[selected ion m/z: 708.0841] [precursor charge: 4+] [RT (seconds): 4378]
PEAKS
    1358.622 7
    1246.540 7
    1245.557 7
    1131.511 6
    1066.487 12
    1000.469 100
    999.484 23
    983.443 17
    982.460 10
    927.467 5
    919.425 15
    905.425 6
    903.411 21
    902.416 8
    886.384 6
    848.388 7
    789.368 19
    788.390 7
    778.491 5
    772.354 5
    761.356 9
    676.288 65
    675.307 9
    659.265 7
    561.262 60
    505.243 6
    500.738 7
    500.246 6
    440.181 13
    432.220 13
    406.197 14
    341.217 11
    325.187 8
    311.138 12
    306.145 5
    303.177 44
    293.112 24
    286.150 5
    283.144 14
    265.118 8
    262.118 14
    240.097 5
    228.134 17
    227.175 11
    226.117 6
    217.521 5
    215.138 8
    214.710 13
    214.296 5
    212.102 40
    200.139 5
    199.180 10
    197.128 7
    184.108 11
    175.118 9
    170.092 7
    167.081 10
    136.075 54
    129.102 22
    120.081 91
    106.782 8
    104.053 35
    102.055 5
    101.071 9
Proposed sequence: FNKDQQSAFYEILNMPNLN[Deamidated]EEQR, probability 98%
Mods: deamidation on N19 | Monoisotopic mass: 2828.3076 Da | Precursor mass error: -0.1 ppm | Species: Staphylococcus aureus | Observed mass: 2828.307 Da
Assignments: 101.071 (Q immonium), 102.055 (E immonium), 104.053 (M immonium), 120.081 (F immonium), 136.075 (Y immonium), 175.118 (y1), 184.108 (internal PN-CO), 199.180 (internal IL-CO), 200.139 (internal LN-CO), 212.102 (internal PN), 227.175 (internal IL), 228.134 (internal LN), 262.118 (b2), 265.118 (internal YE-CO), 283.144 (internal FY-CO), 286.150 (y2-NH3), 293.112 (internal YE), 303.177 (y2), 306.145 (internal SAF), 311.138 (internal FY), 325.187 (internal PNL), 341.217 (internal ILN), 406.197 (internal YEI), 432.220 (y3), 440.181 (internal FYE), 500.246 (internal KDQQ), 500.738 (y8++), 505.243 (b4), 561.262 (y4), 659.265 (y5-NH3), 676.288 (y5), 761.356 (b6), 789.368 (y6), 848.388 (b7), 886.384 (y7-NH3), 903.411 (y7), 919.425 (b8), 982.460 (y8-H2O), 983.443 (y8-NH3), 1000.469 (y8), 1066.487 (b9), 1131.511 (y9), 1245.557 (y10)

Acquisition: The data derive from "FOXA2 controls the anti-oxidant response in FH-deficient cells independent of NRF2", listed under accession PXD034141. The sample derives from Mus musculus. The sample: strain: Fh1fl/fl cell line; material: cells; genotype: wild type (Fh1 floxed); treatment: normal IgG pull-down; time: 48 hours culture; extract: RIME immunoprecipitation, on-bead tryptic digest. Digestion of the proteins employed trypsin. Acquisition: HCD on Q Exactive HF.